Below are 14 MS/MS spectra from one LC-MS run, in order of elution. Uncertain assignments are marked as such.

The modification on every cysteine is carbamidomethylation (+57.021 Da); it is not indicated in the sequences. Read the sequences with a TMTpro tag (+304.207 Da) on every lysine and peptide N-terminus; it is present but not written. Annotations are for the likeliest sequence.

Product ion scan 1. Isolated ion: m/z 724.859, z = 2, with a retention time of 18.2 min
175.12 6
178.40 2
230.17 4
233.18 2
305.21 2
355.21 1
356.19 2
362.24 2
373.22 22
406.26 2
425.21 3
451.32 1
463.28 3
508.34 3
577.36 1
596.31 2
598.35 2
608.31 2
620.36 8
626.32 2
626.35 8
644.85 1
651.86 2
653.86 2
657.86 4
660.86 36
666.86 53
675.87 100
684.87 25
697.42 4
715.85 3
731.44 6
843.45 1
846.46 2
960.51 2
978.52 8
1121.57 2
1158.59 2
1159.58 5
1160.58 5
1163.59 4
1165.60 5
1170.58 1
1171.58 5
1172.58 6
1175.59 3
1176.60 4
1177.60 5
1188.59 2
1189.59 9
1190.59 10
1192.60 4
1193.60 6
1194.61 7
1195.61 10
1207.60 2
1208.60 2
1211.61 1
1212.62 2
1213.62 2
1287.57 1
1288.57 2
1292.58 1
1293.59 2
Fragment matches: y1 (175.12) | tag ion (305.21) | y3-H2O (355.21) | y3-NH3 (356.19) | b1 (362.24) | y3 (373.22) | b2 (463.28) | a3 (598.35) | y6-H3PO4 (626.32) | b3 (626.35) | precursor-H3PO4^2 (675.87) | precursor-H2O^2 (715.85) | b7-H3PO4 (978.52)
Putative peptide: GTYVPSS[+79.9663]PTR
ID confidence: 85%
Runners-up: GTYVPS[+79.9663]SPTR (10%)
Calculated monoisotopic mass: 1447.7033 Da; Protein match: WD repeat domain phosphoinositide-interacting protein 2 (WIPI2, Q9Y4P8); Precursor neutral mass: 1447.703 Da; Residues whose order the peaks leave open: V4-S7, P8-T9

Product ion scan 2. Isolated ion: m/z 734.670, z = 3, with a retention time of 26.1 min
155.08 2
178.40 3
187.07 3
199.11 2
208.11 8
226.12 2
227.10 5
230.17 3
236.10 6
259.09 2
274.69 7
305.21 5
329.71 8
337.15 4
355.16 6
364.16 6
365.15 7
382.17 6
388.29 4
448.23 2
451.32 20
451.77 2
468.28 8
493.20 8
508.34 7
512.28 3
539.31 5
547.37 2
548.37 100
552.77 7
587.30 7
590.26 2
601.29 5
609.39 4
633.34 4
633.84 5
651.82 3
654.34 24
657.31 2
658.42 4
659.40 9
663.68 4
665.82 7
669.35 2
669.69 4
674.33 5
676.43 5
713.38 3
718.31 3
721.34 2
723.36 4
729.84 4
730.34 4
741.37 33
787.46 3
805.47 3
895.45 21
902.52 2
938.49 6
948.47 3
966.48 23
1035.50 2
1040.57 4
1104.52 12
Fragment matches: internal PG (155.08) | internal AD (187.07) | internal PE-CO (199.11) | internal QP (226.12) | internal PE (227.10) | y2^2 (274.69) | tag ion (305.21) | internal PEQ-H2O (337.15) | internal PEQ (355.16) | y1 (451.32) | y5^2 (451.77) | b1 (468.28) | b2 (539.31) | y2 (548.37) | b3 (654.34) | y3-H2O (658.42) | y3-NH3 (659.40) | y3 (676.43) | a4 (713.38) | b4-H2O (723.36) | b4 (741.37) | y4-H2O (787.46) | y4 (805.47) | b6 (895.45) | y5 (902.52) | a7 (938.49) | b7-H2O (948.47) | b7 (966.48) | b8-H3PO4 (1035.50)
Putative peptide: YADSPGAS[+79.9663]S[+79.9663]PEQPK
ID confidence: 99%
Runners-up: n/a
Calculated monoisotopic mass: 2200.9940 Da; Protein match: ETS-related transcription factor Elf-1 (ELF1, P32519); Precursor neutral mass: 2200.988 Da; Residues whose order the peaks leave open: P5-G6

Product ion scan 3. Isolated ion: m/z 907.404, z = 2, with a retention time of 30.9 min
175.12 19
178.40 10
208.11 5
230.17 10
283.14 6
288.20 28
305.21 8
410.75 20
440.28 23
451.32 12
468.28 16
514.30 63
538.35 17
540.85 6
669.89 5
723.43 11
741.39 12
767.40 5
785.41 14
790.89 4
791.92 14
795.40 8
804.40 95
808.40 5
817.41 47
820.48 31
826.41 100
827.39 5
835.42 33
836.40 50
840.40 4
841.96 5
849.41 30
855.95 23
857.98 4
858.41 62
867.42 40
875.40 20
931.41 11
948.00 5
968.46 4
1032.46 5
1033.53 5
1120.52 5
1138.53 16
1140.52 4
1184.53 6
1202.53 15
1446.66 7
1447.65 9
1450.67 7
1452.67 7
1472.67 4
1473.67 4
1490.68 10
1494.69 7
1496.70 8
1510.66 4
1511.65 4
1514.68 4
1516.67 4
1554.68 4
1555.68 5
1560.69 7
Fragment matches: y1 (175.12) | y2 (288.20) | tag ion (305.21) | a1 (440.28) | b1 (468.28) | y4 (514.30) | y7-H3PO4 (785.41) | precursor-H3PO4^2 (858.41) | b5-CH4SO (867.42) | precursor-CH4SO^2 (875.40) | b5 (931.41) | b6-CH4SO (968.46) | b6 (1032.46) | b8-H3PO4 (1202.53)
Putative peptide: YM[+15.9949]NSDTTS[+79.9663]PELR
ID confidence: 90%
Runners-up: YM[+15.9949]NSDTT[+79.9663]SPELR (5%)
Calculated monoisotopic mass: 1812.7926 Da; Protein match: Paired amphipathic helix protein Sin3a (SIN3A, Q96ST3); Precursor neutral mass: 1812.793 Da; Residues whose order the peaks leave open: M2-D5, T7-S8, P9-E10

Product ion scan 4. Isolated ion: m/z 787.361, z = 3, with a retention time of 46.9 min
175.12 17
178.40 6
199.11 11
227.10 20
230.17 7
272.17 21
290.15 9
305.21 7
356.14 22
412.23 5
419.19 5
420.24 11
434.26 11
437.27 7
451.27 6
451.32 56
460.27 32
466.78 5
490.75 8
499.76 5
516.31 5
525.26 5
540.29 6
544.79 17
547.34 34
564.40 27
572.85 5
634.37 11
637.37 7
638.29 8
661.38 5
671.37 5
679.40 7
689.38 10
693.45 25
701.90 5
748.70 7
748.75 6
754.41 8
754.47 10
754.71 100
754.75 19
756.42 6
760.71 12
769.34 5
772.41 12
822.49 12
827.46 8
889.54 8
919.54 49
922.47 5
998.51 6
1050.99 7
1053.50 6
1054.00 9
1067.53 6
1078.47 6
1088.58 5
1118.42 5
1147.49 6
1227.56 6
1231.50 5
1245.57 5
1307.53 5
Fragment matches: internal PE-CO (199.11) | internal PE (227.10) | tag ion (305.21) | internal PEE (356.14) | b1 (434.26) | y5-H2O^2 (451.27) | y1 (451.32) | y5^2 (460.27) | y6^2 (540.29) | b2 (547.34) | y2 (564.40) | b3 (634.37) | y3 (693.45) | y4 (822.49) | y5 (919.54)
Putative peptide: EISS[+79.9663]S[+79.9663]PESCPEEIK
ID confidence: 70%
Runners-up: EISSS[+79.9663]PES[+79.9663]CPEEIK (15%); EISS[+79.9663]SPES[+79.9663]CPEEIK (5%)
Protein match: DNA repair endonuclease XPF (ERCC4, Q92889); Precursor neutral mass: 2359.061 Da

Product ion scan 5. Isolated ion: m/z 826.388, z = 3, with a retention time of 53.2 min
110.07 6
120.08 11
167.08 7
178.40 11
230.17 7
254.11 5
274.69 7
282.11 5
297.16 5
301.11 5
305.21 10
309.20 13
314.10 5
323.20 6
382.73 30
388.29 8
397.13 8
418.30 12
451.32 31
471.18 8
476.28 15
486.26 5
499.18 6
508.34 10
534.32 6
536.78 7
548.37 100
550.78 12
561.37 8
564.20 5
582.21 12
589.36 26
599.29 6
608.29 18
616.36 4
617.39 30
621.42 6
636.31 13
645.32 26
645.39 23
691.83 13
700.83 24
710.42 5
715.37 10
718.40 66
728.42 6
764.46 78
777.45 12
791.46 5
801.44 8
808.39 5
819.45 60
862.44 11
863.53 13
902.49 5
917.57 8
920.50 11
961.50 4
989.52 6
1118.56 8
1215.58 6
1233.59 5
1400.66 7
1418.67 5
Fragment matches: imm(F) (120.08) | y2^2 (274.69) | internal DGQ (301.11) | tag ion (305.21) | y3-H3PO4^2 (309.20) | y4-H3PO4^2 (382.73) | y1 (451.32) | b2 (476.28) | y2 (548.37) | a3 (561.37) | b3 (589.36) | y3-H3PO4 (617.39) | y3 (715.37) | b4 (718.40) | y4-H3PO4 (764.46) | a5 (791.46) | b5-H2O (801.44) | b5 (819.45) | y4 (862.44) | y5-H3PO4 (863.53) | b6-H2O (902.49) | b6 (920.50) | y5 (961.50) | b7-H3PO4 (989.52) | b8-H3PO4 (1118.56) | b9-H3PO4 (1233.59) | b11-H3PO4 (1418.67)
Putative peptide: GNIETTS[+79.9663]EDGQVFS[+79.9663]PK
ID confidence: 98%
Runners-up: n/a
Calculated monoisotopic mass: 2476.1421 Da; Protein match: Zinc finger CCCH domain-containing protein 13 (ZC3H13, Q5T200); Precursor neutral mass: 2476.142 Da; Residues whose order the peaks leave open: G1-N2, S7-Q11

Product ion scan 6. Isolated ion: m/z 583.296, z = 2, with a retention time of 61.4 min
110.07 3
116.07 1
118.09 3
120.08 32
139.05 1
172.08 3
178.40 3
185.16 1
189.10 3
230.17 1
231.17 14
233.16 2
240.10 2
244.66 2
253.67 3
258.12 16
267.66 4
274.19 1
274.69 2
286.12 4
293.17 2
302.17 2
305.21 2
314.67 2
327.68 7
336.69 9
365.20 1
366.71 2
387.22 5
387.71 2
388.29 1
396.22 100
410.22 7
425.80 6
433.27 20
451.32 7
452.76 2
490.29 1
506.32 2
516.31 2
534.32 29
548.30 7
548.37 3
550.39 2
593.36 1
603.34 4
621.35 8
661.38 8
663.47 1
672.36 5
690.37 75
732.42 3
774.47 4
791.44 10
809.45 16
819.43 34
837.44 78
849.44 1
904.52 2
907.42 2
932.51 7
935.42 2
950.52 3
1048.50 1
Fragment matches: y1 (118.09) | imm(F) (120.08) | y2 (231.17) | tag ion (305.21) | b1 (433.27) | a2 (506.32) | b2-H2O (516.31) | b2 (534.32) | a3 (593.36) | b3-H2O (603.34) | b3 (621.35) | b4-H3PO4 (690.37) | b5-H3PO4 (837.44) | a5 (907.42) | b5 (935.42) | b6-H3PO4 (950.52) | b6 (1048.50)
Putative peptide: QTSS[+79.9663]FLV
ID confidence: 90%
Runners-up: QTS[+79.9663]SFLV (5%)
Calculated monoisotopic mass: 1164.5752 Da; Protein match: Junctional adhesion molecule A (F11R, Q9Y624); Precursor neutral mass: 1164.577 Da; Residues whose order the peaks leave open: S4-F5

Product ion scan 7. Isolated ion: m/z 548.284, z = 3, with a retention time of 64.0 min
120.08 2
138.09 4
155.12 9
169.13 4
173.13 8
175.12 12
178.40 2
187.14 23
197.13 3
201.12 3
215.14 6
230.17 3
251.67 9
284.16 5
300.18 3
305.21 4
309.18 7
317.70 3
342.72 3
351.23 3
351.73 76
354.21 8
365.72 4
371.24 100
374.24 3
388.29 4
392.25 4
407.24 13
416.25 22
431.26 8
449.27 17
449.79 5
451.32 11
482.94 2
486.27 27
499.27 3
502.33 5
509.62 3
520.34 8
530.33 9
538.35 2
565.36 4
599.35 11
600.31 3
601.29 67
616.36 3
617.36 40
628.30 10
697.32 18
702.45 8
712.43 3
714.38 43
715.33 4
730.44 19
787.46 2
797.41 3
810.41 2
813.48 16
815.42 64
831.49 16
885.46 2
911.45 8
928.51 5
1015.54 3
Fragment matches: internal PV-CO (169.13) | internal SI-CO (173.13) | y1 (175.12) | internal IT-CO (187.14) | internal PV (197.13) | internal SI (201.12) | internal IT (215.14) | tag ion (305.21) | y3-NH3 (354.21) | y3 (371.24) | b2-H3PO4 (431.26) | y4 (486.27) | y9-H2O^2 (499.27) | b3-H3PO4 (530.33) | a3 (600.31) | y5 (601.29) | b4-H3PO4 (617.36) | b3 (628.30) | b4-H2O (697.32) | y6 (714.38) | b4 (715.33) | b5-H3PO4 (730.44) | y7-H2O (797.41) | b5-H2O (810.41) | y7 (815.42) | b6-H3PO4 (831.49) | b6-H2O (911.45) | y8 (928.51) | y9 (1015.54)
Putative peptide: S[+79.9663]GVSITIDDPVR
ID confidence: 95%
Runners-up: n/a
Calculated monoisotopic mass: 1641.8300 Da; Protein match: Apoptotic chromatin condensation inducer in the nucleus (ACIN1, Q9UKV3); Precursor neutral mass: 1641.830 Da; Residues whose order the peaks leave open: S1-V3, P10-V11

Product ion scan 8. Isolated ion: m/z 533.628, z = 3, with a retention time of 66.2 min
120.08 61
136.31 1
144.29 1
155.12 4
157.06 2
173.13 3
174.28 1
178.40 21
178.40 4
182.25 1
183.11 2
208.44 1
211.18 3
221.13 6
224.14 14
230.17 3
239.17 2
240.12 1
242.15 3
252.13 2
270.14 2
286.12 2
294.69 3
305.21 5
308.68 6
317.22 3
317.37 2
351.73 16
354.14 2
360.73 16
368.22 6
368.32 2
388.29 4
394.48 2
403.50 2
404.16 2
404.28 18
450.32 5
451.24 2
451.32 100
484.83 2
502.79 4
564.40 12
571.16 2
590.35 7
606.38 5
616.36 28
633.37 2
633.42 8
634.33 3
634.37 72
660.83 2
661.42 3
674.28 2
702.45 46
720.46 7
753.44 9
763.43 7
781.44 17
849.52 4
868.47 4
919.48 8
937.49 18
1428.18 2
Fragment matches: imm(F) (120.08) | tag ion (305.21) | y3-H3PO4^2 (317.22) | y4-H3PO4^2 (360.73) | b1 (404.28) | y1 (451.32) | y2 (564.40) | a3 (606.38) | b3-H2O (616.36) | y3-H3PO4 (633.42) | b3 (634.37) | y4-H3PO4 (720.46) | a4 (753.44) | b4-H2O (763.43) | b4 (781.44) | b5 (868.47) | b6-H3PO4 (937.49)
Putative peptide: VETFSS[+79.9663]LK
ID confidence: 99%
Runners-up: n/a
Calculated monoisotopic mass: 1597.8614 Da; Protein match: Zinc finger C3HC-type protein 1 (ZC3HC1, Q86WB0); Precursor neutral mass: 1597.862 Da; Residues whose order the peaks leave open: E2-T3

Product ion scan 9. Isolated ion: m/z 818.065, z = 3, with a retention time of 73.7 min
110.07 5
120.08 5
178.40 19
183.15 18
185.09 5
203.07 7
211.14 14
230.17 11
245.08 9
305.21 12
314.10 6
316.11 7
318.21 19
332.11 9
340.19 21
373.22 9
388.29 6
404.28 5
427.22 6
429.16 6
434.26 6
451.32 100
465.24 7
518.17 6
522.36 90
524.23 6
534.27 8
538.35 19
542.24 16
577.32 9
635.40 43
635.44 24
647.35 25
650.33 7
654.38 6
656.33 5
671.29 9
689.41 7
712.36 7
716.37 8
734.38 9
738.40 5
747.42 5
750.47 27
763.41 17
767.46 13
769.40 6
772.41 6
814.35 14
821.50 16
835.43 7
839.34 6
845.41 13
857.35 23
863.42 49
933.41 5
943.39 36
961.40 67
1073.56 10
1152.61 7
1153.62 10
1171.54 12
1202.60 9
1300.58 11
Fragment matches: internal PL-CO (183.15) | internal SD (203.07) | internal PL (211.14) | internal DE (245.08) | tag ion (305.21) | internal ESD-H2O (314.10) | internal DEA (316.11) | internal ESD (332.11) | internal EPL (340.19) | internal LSEP (427.22) | y1 (451.32) | b1 (465.24) | y2 (522.36) | b2-H3PO4 (534.27) | internal PLESD (542.24) | y3 (635.44) | b3-H3PO4 (647.35) | internal PLESDE (671.29) | b4-H3PO4 (734.38) | y4 (750.47) | b4-H2O (814.35) | y5 (821.50) | b5-H3PO4 (863.42) | a5 (933.41) | b5-H2O (943.39) | b5 (961.40) | b7-H3PO4 (1073.56) | y8 (1152.61) | b7 (1171.54) | b8-H3PO4 (1202.60) | b8 (1300.58)
Putative peptide: CS[+79.9663]LSEPLESDEADLAK
ID confidence: 99%
Runners-up: n/a
Calculated monoisotopic mass: 2451.1737 Da; Protein match: Centromere protein C (CENPC, Q03188); Precursor neutral mass: 2451.173 Da; Residues whose order the peaks leave open: S2-E5, P6-L7, S9-E11

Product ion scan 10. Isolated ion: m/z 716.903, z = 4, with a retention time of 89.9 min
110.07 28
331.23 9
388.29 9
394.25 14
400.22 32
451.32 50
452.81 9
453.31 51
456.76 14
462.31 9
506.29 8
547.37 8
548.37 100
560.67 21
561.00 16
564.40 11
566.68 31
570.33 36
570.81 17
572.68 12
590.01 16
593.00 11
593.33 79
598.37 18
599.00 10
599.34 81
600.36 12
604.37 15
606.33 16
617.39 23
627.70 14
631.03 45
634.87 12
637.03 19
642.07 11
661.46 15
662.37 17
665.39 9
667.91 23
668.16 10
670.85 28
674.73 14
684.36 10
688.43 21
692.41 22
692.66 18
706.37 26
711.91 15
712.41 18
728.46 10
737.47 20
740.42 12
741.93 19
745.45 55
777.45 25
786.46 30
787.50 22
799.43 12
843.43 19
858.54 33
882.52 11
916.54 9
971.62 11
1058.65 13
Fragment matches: imm(H) (110.07) | y1 (451.32) | b3-H3PO4^2 (453.31) | y2 (548.37) | b10^3 (570.33) | b11^3 (599.34) | b5^2 (600.36) | y3-H3PO4 (617.39) | b6-H2O^2 (634.87) | b12^3 (637.03) | b13^3 (674.73) | y4-H3PO4 (688.43) | precursor-H3PO4^4 (692.41) | precursor-H3PO4^4 M+1 (692.66) | b9-H3PO4^2 (737.47) | b8-H2O^2 (741.93) | y5-H3PO4 (745.45) | b9-H2O^2 (777.45) | b9^2 (786.46) | y5 (843.43) | y6-H3PO4 (858.54) | y15-H3PO4^2 (882.52) | y7-H3PO4 (971.62) | y8-H3PO4 (1058.65)
Putative peptide: VKS[+79.9663]PVSLTAHSLIGAS[+79.9663]PK
ID confidence: 98%
Runners-up: n/a
Calculated monoisotopic mass: 2863.5795 Da; Protein match: Retinoblastoma-like protein 1 (RBL1, P28749); Precursor neutral mass: 2863.583 Da; Residues whose order the peaks leave open: V1-V5, S6-A9, G14-S16

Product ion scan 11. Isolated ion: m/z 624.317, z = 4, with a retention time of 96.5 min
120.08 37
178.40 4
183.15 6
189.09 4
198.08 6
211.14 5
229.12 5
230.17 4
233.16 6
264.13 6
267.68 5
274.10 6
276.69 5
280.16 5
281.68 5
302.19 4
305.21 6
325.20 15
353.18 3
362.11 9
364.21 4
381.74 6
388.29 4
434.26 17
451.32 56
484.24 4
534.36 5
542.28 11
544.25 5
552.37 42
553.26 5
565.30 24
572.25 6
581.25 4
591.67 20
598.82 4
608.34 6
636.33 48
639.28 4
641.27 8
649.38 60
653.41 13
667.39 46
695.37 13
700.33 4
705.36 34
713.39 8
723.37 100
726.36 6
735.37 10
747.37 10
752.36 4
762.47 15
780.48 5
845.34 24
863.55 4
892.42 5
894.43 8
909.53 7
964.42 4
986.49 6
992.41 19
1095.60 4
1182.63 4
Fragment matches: imm(F) (120.08) | internal PL-CO (183.15) | internal PL (211.14) | internal LD (229.12) | y2-H2O^2 (267.68) | internal SGE (274.10) | y2^2 (276.69) | tag ion (305.21) | y3-H2O^2 (325.20) | internal ASPP (353.18) | internal PPS[+79.9663] (362.11) | y4-H2O^2 (381.74) | b1 (434.26) | y1 (451.32) | internal PLSGE (484.24) | y2-H2O (534.36) | y2 (552.37) | b2 (565.30) | internal PPS[+79.9663]PL (572.25) | a3 (608.34) | b3 (636.33) | y3-H2O (649.38) | y3 (667.39) | a4 (695.37) | b4-H2O (705.36) | b4 (723.37) | y4-H2O (762.47) | y4 (780.48) | y5-H2O (909.53) | b7-H3PO4 (986.49) | y7-H2O (1095.60) | y8-H2O (1182.63)
Putative peptide: EMASPPS[+79.9663]PLSGEFLDTK
ID confidence: 85%
Runners-up: EMAS[+79.9663]PPSPLSGEFLDTK (10%)
Calculated monoisotopic mass: 2493.2359 Da; Precursor neutral mass: 2493.239 Da; Residues whose order the peaks leave open: P5-F13

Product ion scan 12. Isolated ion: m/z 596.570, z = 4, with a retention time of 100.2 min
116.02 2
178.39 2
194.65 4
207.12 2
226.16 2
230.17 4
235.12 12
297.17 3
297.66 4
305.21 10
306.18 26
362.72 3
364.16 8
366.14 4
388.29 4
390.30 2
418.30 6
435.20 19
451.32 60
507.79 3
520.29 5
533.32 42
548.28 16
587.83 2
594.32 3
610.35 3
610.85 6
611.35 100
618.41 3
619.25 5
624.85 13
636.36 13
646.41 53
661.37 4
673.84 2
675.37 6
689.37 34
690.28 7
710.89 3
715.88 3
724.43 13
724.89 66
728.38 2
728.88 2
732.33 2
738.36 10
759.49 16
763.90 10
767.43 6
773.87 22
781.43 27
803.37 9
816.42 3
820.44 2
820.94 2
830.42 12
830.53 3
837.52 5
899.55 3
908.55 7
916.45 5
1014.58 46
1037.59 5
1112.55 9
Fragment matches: internal PH-CO (207.12) | y1^2 (226.16) | internal PH (235.12) | y2-NH3^2 (297.66) | tag ion (305.21) | y2^2 (306.18) | y3^2 (362.72) | internal PHE (364.16) | a1 (390.30) | b1 (418.30) | internal PHEA (435.20) | y1 (451.32) | b2 (533.32) | internal PHEAL (548.28) | y7^2 (587.83) | y2-NH3 (594.32) | y2 (611.35) | a3 (618.41) | b9-H3PO4^2 (624.85) | y8^2 (636.36) | b3 (646.41) | internal PHEALI (661.37) | b9^2 (673.84) | b10-H3PO4^2 (689.37) | y3 (724.43) | b11-H3PO4^2 (724.89) | y10-H3PO4^2 (728.38) | y10-H3PO4^2 M+1 (728.88) | b10^2 (738.36) | b4 (759.49) | y11-H3PO4^2 (763.90) | b11^2 (773.87) | b12-H3PO4^2 (781.43) | y12-H3PO4^2 (820.44) | y12-H3PO4^2 M+1 (820.94) | b12^2 (830.42) | b5 (830.53) | y4 (837.52) | b6-H3PO4 (899.55) | y5 (908.55) | b7-H3PO4 (1014.58) | y6 (1037.59) | b7 (1112.55)
Putative peptide: IDLLAS[+79.9663]DPHEALICK
ID confidence: 99%
Runners-up: n/a
Calculated monoisotopic mass: 2382.2515 Da; Protein match: Breast cancer type 1 susceptibility protein (BRCA1, P38398); Precursor neutral mass: 2382.251 Da; Residues whose order the peaks leave open: S6-D7

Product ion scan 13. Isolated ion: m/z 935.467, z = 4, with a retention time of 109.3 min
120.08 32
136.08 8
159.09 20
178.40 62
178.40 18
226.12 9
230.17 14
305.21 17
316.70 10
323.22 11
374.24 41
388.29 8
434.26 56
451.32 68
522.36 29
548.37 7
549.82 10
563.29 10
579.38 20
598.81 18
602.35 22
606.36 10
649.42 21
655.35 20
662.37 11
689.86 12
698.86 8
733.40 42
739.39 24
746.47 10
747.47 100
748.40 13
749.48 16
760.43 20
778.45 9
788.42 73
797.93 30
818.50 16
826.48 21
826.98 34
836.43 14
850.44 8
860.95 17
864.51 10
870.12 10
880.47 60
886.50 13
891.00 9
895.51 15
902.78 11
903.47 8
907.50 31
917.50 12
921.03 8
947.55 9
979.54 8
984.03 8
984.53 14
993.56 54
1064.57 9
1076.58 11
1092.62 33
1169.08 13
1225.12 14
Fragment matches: tag ion (305.21) | y4^2 (374.24) | y1 (451.32) | y2 (522.36) | b8-H3PO4^2 (549.82) | b7^2 (563.29) | b8^2 (598.81) | b9-H3PO4^2 (606.36) | b9^2 (655.35) | b10-H2O^2 (689.86) | b10^2 (698.86) | b11-H2O^2 (739.39) | y4 (747.47) | b11^2 (748.40) | b12^2 (797.93) | y5 (818.50) | b14-H2O^2 (860.95) | b15-H2O^2 (917.50) | b16-H3PO4^2 (921.03) | y6 (947.55) | y7 (1076.58)
Putative peptide: RLS[+79.9663]AQGQAISVVGSLSSMS[+79.9663]PLEEEAPQAK
ID confidence: 55%
Runners-up: RLS[+79.9663]AQGQAISVVGS[+79.9663]LSSMSPLEEEAPQAK (15%); RLS[+79.9663]AQGQAISVVGSLSS[+79.9663]MSPLEEEAPQAK (10%); RLS[+79.9663]AQGQAIS[+79.9663]VVGSLSSMSPLEEEAPQAK (5%); other (15%)
Protein match: Symplekin (SYMPK, Q92797); Precursor neutral mass: 3737.839 Da

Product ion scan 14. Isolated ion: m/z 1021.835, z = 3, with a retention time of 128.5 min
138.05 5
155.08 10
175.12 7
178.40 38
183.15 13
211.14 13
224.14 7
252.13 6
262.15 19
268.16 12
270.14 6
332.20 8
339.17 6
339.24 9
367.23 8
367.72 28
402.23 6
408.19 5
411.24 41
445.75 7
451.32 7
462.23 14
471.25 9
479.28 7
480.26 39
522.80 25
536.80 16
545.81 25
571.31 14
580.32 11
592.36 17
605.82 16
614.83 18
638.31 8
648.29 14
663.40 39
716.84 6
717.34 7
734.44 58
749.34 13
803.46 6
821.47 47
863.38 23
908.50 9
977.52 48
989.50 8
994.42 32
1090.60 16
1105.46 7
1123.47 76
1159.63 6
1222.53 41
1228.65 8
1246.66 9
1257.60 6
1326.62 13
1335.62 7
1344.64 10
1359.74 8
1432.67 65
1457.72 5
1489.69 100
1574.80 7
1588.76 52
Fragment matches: internal GP (155.08) | y1 (175.12) | internal PL-CO (183.15) | internal PL (211.14) | y2 (262.15) | internal GPL (268.16) | internal IVGP (367.23) | y4 (462.23) | b2 (479.28) | b3 (592.36) | y6 (648.29) | b4 (663.40) | y13^2 (716.84) | y13^2 M+1 (717.34) | b5 (734.44) | y7 (749.34) | b6-H2O (803.46) | b6 (821.47) | y8 (863.38) | b7 (908.50) | b8-H3PO4 (977.52) | y9 (994.42) | b9-H3PO4 (1090.60) | y10-H2O (1105.46) | y10 (1123.47) | y11 (1222.53) | b10-H2O (1257.60) | y12 (1335.62) | b11-H2O (1344.64) | y13 (1432.67) | b12-H2O (1457.72) | y14 (1489.69) | b13 (1574.80) | y15 (1588.76)
Putative peptide: SSLAASSS[+79.9663]LSSIVGPLVEMNTGEAESR
ID confidence: 85%
Runners-up: SSLAASS[+79.9663]SLSSIVGPLVEMNTGEAESR (15%)
Calculated monoisotopic mass: 3062.4804 Da; Protein match: E3 ubiquitin-protein ligase makorin-1 (MKRN1, Q9UHC7); Precursor neutral mass: 3062.483 Da; Residues whose order the peaks leave open: S1-S2, S8-I12, G22-E23, A24-E25

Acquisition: The sample under study is from Homo sapiens. The peptides come from proteins digested with trypsin. The measurements used Orbitrap Fusion Lumos as the mass spectrometer and HCD for fragmentation.